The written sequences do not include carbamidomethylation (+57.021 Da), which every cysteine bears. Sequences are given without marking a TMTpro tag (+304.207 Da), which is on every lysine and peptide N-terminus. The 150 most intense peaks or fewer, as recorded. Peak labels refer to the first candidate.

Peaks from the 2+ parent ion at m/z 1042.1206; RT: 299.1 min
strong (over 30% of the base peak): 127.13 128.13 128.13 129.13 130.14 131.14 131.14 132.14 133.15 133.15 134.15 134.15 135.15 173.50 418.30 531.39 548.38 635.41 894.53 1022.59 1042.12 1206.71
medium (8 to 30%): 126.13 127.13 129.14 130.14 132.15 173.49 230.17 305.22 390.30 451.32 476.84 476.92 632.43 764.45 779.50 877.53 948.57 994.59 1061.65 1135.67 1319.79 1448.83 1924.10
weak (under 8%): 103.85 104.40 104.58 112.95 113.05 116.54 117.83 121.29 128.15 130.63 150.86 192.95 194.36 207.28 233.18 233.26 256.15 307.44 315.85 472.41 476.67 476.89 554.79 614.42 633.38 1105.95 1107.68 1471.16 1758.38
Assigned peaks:
  451.32 y1
  548.38 y2
  635.41 y3
  764.45 y4
  877.53 y5
  948.57 y6
  1061.65 y7
  418.30 b1
  531.39 b2
  632.43 b3
  779.50 b4
  894.53 b5
  1022.59 b6
  1135.67 b7
  1206.71 b8
  1319.79 b9
  1448.83 b10
  614.42 b3-H2O
  390.30 a1
  994.59 a6
  1107.68 a7
  1042.12 precursor^2
  305.22 cleaved tag
  126.13 reporter
  127.13 reporter
  127.13 reporter
  128.13 reporter
  128.13 reporter
  129.13 reporter
  129.14 reporter
  130.14 reporter
  130.14 reporter
  131.14 reporter
  131.14 reporter
  132.14 reporter
  132.15 reporter
  133.15 reporter
  133.15 reporter
  134.15 reporter
  134.15 reporter
  135.15 reporter
Peptide: ILTFDQLALESPK (prob. 99%)
Mods: only the fixed ones; Elemental formula: C84[13C]14H161N17[15N]4O27; Matched intensity: 82%; Bonds covered: 12 of 12; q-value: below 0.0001; Observed mass: 2082.227 Da; Order not shown by the fragments: none

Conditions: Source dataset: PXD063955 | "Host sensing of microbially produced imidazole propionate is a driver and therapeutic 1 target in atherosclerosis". The biological source of the sample is Mus musculus. Proteins were digested with trypsin. Spectra were acquired by HCD fragmentation; the instrument was Orbitrap Fusion.